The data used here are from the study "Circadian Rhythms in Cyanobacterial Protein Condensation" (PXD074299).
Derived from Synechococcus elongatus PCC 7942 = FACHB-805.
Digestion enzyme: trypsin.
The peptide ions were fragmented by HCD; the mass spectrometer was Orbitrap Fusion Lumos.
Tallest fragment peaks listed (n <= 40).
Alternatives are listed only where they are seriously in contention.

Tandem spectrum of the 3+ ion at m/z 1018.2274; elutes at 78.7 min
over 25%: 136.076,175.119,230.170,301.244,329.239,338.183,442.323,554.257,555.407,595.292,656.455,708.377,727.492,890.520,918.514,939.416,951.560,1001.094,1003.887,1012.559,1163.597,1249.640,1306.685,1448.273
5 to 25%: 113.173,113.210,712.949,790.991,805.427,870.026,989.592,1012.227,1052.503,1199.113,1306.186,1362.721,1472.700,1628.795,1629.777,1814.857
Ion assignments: y1 = 175.119, y2 = 338.183, y4 = 554.257, y8 = 939.416, y9 = 1052.503, y13 = 1472.700, y15 = 1628.795, y17 = 1814.857, y20²⁺ = 1163.597, y21²⁺ = 1199.113, y22²⁺ = 1249.640, y23²⁺ = 1306.186, y24²⁺ = 1362.721, b1 = 329.239, b2 = 442.323, b3 = 555.407, b4 = 656.455, b5 = 727.492, b10²⁺ = 712.949, b12²⁺ = 790.991, b14²⁺ = 870.026, b15²⁺ = 951.560, b16²⁺ = 1001.094, a1 = 301.244, precursor-H2O³⁺ = 1012.227, precursor-NH3³⁺ = 1012.559, Y immonium = 136.076, cleaved tag = 230.170, y23²⁺ M+1 = 1306.685, y15 M+1 = 1629.777
Peptide call: (tmt)-VLITAPGK(tmt)GEGVGTYVIGVNDSEYR
Certainty: confident, 99%
Mods: a TMT 6/10/11-plex tag on the N-terminus and a TMT 6/10/11-plex tag on K8
Error: -1.4 ppm
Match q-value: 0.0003
Protein: Glyceraldehyde-3-phosphate dehydrogenase (gap2, Q9R6W2)
Residues: 119-143
Residues whose order the peaks leave open: P6-K8, G9-E10, G11-V12, G13-T14, G18-D21, S22-E23